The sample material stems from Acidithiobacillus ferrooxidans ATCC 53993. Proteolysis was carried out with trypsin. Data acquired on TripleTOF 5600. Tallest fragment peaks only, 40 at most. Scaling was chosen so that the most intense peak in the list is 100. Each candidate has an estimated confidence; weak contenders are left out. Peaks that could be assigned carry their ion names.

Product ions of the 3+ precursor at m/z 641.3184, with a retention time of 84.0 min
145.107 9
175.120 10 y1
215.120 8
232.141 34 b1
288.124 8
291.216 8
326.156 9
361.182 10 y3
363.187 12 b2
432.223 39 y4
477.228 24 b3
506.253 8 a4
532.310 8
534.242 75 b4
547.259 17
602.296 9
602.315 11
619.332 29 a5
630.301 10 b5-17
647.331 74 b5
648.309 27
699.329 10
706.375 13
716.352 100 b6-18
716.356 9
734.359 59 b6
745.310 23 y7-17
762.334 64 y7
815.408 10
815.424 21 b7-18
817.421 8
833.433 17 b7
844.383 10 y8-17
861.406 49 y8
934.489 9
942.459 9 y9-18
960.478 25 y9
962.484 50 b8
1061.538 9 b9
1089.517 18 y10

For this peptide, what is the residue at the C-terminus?
R (arginine).

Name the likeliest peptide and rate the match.
(itraq4)-SMNGLSVEVVNTDAEGR
Reliability: 0.99

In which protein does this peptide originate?
Probable cytosol aminopeptidase (pepA, B5EKZ2), residues 339 to 355.

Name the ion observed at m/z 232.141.
What appears at m/z 232.141 is b1, namely the first residue (S), charge 1+.

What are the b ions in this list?
b1, b2, b3, b4, b5, b6, b7, b8 and b9.

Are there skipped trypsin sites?
Zero missed sites.